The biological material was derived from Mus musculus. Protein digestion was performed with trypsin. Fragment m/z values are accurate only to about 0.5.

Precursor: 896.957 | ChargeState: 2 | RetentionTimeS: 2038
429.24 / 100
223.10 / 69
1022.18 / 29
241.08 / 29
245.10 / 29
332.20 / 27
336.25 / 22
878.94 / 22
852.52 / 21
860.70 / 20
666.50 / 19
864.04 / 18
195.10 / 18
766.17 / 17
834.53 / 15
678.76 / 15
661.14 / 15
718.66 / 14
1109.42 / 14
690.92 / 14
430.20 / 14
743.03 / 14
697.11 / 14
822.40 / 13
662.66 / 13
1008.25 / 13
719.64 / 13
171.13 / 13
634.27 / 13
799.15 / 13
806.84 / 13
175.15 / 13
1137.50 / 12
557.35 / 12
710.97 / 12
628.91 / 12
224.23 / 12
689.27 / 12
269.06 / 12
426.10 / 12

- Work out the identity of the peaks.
  332.20 = y3 +PSE; 429.24 = y4 +P; 557.35 = y5 +K; 336.25 = b3 +VVH; 634.27 = b6 +GLQ; 1137.50 = b11; 171.13 = a2; 430.20 = y4 isotope

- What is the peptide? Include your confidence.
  {"VVHGLQETSGEVKPPSE": "99%"}

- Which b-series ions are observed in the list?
  b3, b6 and b11.

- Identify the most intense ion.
  m/z 429.24 represents y4, namely the last 4 residues (PPSE), charge 1+.